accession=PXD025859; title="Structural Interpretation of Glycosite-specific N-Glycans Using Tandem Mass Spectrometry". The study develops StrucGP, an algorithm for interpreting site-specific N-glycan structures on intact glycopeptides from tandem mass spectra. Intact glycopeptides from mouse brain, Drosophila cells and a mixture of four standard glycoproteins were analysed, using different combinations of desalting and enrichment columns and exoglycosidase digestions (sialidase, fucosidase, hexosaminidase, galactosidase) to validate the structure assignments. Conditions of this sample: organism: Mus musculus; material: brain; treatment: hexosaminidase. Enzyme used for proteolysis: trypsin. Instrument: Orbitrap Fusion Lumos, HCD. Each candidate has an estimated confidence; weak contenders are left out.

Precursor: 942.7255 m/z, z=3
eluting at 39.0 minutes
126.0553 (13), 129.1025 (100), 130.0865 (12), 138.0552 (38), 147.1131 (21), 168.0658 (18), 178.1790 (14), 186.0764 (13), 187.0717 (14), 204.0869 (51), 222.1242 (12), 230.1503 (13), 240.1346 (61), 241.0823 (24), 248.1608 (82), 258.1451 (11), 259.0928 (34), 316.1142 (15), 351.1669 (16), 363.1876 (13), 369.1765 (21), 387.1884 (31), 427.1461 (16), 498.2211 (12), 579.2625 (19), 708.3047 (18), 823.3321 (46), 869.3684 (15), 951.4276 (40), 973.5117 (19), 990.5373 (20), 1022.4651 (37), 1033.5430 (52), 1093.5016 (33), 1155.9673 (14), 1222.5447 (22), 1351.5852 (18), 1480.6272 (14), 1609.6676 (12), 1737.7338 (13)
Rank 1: EKEEGEEEEGAEEEEAAKDESEDTK
Confidence in the match: 0.99
Modifications: none
Calculated mass: 2825.1370 Da
Share of listed intensity explained: 73%
Bonds covered: 17 of 24
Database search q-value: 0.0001
Source protein: Neurofilament light polypeptide (Nefl, P08551)
Fragment annotation: 129.10 is y1-H2O, 248.16 is y2, 240.13 is b2-H2O, 823.33 is y7, 951.43 is y8, 1022.47 is y9, 259.09 is internal EE, 1093.50 is y10, 387.19 is b3, 241.08 is internal EE-H2O, 1222.54 is y11, 147.11 is y1, 369.18 is b3-H2O, 579.26 is y5, 708.30 is y6, 1351.59 is y12, 316.11 is internal EEG, 869.37 is y16++, 1155.97 is y21++, 1480.63 is y13, 187.07 is internal EG, 230.15 is a2, 1737.73 is y16, 363.19 is y3, 130.09 is y1-NH3, 1609.67 is y14, 498.22 is b4-H2O, 258.15 is b2